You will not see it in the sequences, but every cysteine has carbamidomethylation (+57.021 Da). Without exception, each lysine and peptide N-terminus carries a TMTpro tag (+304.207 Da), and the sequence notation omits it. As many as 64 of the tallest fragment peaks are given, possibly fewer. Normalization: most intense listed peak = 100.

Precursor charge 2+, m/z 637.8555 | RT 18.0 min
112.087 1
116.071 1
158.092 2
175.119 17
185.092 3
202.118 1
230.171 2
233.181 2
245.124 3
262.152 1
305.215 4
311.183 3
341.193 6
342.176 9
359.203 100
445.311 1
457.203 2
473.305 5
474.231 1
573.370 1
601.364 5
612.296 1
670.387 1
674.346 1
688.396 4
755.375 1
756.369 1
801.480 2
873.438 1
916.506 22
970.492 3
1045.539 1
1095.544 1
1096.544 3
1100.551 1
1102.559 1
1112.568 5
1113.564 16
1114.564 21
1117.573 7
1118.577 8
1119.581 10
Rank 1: PAQSLDPSR, near certain, 99%
Elemental formula: C48[13C]7H92N14[15N]2O18 | Share of listed intensity explained: 68% | Backbone bonds with an ion: 8 of 8 | From protein: Protein phosphatase 1 regulatory subunit 12C (PPP1R12C, Q9BZL4) | Protein's organism: Homo sapiens
Peak labels:
175.119  y1
262.152  y2
359.203  y3
474.231  y4
674.346  y6
873.438  y8
473.305  b2
601.364  b3
688.396  b4
801.480  b5
916.506  b6
158.092  y1-NH3
245.124  y2-NH3
341.193  y3-H2O
342.176  y3-NH3
457.203  y4-NH3
670.387  b4-H2O
445.311  a2
573.370  a3
185.092  internal PS
112.087  immonium R-NH3
305.215  intact tag

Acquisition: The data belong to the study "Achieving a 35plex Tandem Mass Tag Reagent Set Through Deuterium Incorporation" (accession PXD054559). The analysed material came from Homo sapiens. Conditions of this sample: material: cells. Enzyme: trypsin. Tandem mass spectra were obtained by HCD.